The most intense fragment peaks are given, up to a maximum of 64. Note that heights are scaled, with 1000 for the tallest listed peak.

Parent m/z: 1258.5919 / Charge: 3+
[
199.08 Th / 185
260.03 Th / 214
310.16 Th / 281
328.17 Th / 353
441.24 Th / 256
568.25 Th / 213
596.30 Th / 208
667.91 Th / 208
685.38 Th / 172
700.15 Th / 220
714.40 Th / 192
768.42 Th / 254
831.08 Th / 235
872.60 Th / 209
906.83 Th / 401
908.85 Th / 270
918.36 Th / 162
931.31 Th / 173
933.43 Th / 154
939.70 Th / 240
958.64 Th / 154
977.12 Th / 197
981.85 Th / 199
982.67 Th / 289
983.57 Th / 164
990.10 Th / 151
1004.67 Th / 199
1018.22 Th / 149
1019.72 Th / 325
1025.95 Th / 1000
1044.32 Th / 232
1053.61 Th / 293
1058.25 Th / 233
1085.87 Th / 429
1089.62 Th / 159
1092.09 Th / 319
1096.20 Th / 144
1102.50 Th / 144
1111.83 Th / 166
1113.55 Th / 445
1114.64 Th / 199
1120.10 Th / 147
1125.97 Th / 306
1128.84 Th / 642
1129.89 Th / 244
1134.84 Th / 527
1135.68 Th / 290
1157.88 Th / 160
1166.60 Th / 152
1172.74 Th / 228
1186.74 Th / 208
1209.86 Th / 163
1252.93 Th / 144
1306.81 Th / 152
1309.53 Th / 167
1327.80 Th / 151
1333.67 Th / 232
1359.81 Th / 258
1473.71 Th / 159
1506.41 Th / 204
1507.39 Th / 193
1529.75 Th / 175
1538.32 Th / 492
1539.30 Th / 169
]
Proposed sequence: LMDVHGDYSAEDVGVKVDRPADEM[Oxidation]AVEEPTEIIGA
Confidence: probable
Modifications: oxidation on M24
Formula: C160H253N41O60S2
Monoisotopic mass: 3772.7448 Da
Precursor error: +2.4 ppm
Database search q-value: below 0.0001
Order not shown by the fragments: L1-H5, G6-D7, S9-A10, E11-D12, V13-V17, D18-R19, P20-A25, T30-E31, I33-A35
Ion assignments: 260.03 -> y3 | 441.24 -> b4-H2O | 596.30 -> b5 | 768.42 -> b7 | 906.83 -> b25³⁺ | 908.85 -> b17²⁺ | 931.31 -> b8 | 939.70 -> b26³⁺ | 958.64 -> y9 | 982.67 -> b27³⁺ | 1025.95 -> b28³⁺ | 1044.32 -> b19²⁺ | 1058.25 -> b29³⁺ | 1089.62 -> b10 | 1134.84 -> b31³⁺ | 1252.93 -> parent-H2O³⁺ | 1333.67 -> b12

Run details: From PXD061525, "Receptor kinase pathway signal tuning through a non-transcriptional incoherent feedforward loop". Sample: Arabidopsis thaliana. Sample details: treatment: CLE45 peptide; material: roots; dose: 20 nM; time: 3 h treatment; extract: anti-GFP immunoprecipitate, gel lane 15-250 kDa. Proteins were subjected to digestion with trypsin. Acquisition instrument: Orbitrap Fusion. MS2 resolution: low (0.5 m/z tolerance).